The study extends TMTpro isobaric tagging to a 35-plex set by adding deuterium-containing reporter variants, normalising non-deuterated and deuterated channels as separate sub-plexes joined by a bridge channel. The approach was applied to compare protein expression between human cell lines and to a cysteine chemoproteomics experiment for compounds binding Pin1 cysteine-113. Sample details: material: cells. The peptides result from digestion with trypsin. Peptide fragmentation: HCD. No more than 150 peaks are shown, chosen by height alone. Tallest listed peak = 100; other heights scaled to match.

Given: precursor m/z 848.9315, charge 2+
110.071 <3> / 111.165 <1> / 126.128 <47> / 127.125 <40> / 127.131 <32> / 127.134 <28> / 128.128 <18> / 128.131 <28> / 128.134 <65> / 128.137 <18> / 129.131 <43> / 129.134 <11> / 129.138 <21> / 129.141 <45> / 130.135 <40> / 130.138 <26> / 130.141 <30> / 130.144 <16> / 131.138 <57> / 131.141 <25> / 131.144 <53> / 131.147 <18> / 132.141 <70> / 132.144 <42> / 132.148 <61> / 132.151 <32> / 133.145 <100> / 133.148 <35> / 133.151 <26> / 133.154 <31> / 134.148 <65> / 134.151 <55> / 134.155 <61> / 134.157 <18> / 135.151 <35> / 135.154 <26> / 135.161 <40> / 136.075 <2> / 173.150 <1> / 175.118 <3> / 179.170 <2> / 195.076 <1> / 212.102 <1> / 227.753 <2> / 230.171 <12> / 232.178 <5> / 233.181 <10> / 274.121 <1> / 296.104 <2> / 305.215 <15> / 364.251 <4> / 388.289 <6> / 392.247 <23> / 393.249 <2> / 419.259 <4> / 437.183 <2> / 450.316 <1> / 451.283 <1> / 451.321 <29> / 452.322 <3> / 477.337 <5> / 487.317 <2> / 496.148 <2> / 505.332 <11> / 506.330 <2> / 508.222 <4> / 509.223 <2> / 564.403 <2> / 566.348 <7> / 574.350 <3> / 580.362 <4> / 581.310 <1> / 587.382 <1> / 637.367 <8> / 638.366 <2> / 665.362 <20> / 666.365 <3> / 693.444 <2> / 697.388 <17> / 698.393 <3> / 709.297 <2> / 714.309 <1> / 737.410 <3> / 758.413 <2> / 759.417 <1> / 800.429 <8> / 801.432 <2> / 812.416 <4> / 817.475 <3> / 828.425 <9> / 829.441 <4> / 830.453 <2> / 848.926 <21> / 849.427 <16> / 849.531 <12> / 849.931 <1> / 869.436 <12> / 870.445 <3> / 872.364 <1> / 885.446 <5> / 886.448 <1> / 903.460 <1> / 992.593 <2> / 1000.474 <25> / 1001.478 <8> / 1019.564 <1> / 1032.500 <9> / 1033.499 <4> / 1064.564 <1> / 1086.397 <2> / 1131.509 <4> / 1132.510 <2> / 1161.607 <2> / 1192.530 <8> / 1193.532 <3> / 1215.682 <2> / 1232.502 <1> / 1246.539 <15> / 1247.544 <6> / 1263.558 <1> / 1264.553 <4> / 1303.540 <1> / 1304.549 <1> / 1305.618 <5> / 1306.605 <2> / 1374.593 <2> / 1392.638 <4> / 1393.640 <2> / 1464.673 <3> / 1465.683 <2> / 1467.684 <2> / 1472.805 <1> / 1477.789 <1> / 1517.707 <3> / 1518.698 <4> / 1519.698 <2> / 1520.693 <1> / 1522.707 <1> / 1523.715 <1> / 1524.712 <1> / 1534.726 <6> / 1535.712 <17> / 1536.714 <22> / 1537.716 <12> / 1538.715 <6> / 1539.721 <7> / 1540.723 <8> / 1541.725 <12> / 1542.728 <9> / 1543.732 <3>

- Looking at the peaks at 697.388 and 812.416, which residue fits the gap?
  Here the gap is 115.028, a match for aspartate (D) with its residue mass of 115.027.

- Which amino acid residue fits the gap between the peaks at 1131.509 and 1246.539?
  The spacing of 115.030 matches aspartate (D), whose residue mass is 115.027.

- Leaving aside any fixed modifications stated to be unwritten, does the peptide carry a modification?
  Yes; a TMTpro tag on the N-terminus, carbamidomethylation on C3 and a TMTpro tag on K9.

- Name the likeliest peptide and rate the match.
    (+304.21)-SLC(+57.02)YGDMDK(+304.21) (prob. 0.99)

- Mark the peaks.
  tag reporter	126.128
tag reporter	127.125
tag reporter	127.131
tag reporter	127.134
tag reporter	128.128
tag reporter	128.131
tag reporter	128.134
tag reporter	128.137
tag reporter	129.131
tag reporter	129.134
tag reporter	129.138
tag reporter	129.141
tag reporter	130.135
tag reporter	130.138
tag reporter	130.141
tag reporter	130.144
tag reporter	131.138
tag reporter	131.141
tag reporter	131.144
tag reporter	131.147
tag reporter	132.141
tag reporter	132.144
tag reporter	132.148
tag reporter	132.151
tag reporter	133.145
tag reporter	133.148
tag reporter	133.151
tag reporter	133.154
tag reporter	134.148
tag reporter	134.151
tag reporter	134.155
tag reporter	134.157
tag reporter	135.151
tag reporter	135.154
tag reporter	135.161
immonium Y	136.075
int(LC(+57.02))	274.121
cleaved tag	305.215
a1	364.251
b1	392.247
b1 isotope	393.249
int(LC(+57.02)Y)	437.183
y1	451.321
y1 isotope	452.322
a2	477.337
b2-H2O	487.317
int(C(+57.02)YGD)	496.148
b2	505.332
y2	566.348
a3	637.367
a3 isotope	638.366
b3	665.362
b3 isotope	666.365
y3	697.388
y3 isotope	698.393
a4	800.429
a4 isotope	801.432
y4	812.416
b4	828.425
prec(2+)	848.926
prec(2+) isotope	849.427
prec(2+) 2nd isotope	849.931
y5	869.436
y5 isotope	870.445
b5	885.446
b5 isotope	886.448
b6	1000.474
b6 isotope	1001.478
y6	1032.500
y6 isotope	1033.499
b7	1131.509
b7 isotope	1132.510
y7	1192.530
y7 isotope	1193.532
b8	1246.539
b8 isotope	1247.544
y8	1305.618